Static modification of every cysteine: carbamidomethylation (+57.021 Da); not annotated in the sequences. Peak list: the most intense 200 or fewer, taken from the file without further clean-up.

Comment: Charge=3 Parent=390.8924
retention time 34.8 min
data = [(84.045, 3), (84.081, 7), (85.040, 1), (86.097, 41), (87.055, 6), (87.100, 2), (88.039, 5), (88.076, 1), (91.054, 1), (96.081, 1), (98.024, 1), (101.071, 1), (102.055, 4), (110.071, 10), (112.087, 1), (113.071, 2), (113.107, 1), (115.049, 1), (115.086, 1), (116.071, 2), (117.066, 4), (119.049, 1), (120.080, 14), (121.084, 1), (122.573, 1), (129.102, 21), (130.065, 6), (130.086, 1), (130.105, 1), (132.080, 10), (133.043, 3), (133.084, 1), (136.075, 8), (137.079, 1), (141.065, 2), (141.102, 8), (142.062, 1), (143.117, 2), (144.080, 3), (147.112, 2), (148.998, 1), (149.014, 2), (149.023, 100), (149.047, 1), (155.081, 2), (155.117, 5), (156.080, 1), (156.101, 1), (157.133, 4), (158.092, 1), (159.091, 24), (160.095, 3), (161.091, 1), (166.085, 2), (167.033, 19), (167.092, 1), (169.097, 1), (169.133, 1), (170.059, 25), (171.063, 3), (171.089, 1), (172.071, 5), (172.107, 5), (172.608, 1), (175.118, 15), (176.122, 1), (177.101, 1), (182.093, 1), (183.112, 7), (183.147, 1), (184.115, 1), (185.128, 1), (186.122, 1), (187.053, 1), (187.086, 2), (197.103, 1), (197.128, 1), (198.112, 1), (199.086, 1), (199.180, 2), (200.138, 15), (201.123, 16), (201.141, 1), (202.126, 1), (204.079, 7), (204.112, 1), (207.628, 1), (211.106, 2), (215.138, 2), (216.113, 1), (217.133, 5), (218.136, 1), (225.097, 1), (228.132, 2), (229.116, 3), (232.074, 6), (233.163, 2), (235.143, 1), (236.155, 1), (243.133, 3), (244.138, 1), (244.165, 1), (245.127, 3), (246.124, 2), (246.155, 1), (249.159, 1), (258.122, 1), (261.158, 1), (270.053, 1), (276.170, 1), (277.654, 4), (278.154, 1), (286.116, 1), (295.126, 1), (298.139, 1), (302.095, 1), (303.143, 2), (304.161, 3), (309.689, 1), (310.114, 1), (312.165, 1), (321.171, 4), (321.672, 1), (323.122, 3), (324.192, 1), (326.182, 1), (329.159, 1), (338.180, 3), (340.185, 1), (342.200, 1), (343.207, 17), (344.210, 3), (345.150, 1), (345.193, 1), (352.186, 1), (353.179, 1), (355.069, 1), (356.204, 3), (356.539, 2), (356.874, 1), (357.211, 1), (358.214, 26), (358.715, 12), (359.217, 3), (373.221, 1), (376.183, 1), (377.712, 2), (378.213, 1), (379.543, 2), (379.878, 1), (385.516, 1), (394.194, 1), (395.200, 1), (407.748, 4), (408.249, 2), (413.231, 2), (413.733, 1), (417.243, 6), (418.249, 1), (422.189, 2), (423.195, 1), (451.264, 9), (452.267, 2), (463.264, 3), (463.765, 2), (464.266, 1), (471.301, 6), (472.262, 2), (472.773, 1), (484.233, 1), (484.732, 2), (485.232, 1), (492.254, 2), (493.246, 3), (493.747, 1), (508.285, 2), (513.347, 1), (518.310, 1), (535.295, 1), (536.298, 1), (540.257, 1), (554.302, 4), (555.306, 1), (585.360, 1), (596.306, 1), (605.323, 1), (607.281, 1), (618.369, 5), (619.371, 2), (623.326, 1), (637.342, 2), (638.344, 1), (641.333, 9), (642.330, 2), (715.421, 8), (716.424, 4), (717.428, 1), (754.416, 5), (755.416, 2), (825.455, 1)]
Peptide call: NIEVPFKPAR [almost certain, 99%]
Theoretical neutral mass: 1169.6557 Da
Precursor mass error: -0.3 ppm
Fragment annotation: 86.097 = imm. L/I, 358.214 = y6^2, 343.207 = y3, 200.138 = a2, 175.118 = y1, 120.080 = imm. F, 358.715 = y6^2 13C, 715.421 = y6, 84.081 = imm. K-17, 87.055 = a1, 471.301 = y4, 172.107 = y3^2, 618.369 = y5, 407.748 = y7^2, 716.424 = y6 13C, 102.055 = imm. E, 344.210 = y3 13C, 84.045 = imm. E-18, 359.217 = y6^2 13C2, 211.106 = b2-17, 87.100 = imm. L/I 13C, 408.249 = y7^2 13C, 619.371 = y5 13C, 228.132 = b2, 201.141 = a2 13C, 373.221 = internal-PFK, 158.092 = y1-17, 112.087 = imm. R-17, 246.155 = y2, 309.689 = y5^2, 121.084 = imm. F 13C, 326.182 = y3-17, 342.200 = internal-IEV, 717.428 = y6 13C2, 172.608 = y3^2 13C, 176.122 = y1 13C, 324.192 = internal-IEV-18, 236.155 = y4^2
Further peaks fit a co-eluting peptide: WCALSHLER/3 at m/z 391.19, with 304.161 = y2, 417.243 = y3, 554.302 = y4, 641.333 = y5, 754.416 = y6, 825.455 = y7

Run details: Runs compare knockout and wild-type samples across two acquisition batches. The later batch pairs liver and lung samples from individual knockout and wild-type animals; the earlier batch splits samples into H and L groups. The sample: material: liver. Proteolytic enzyme: trypsin. These are HCD spectra.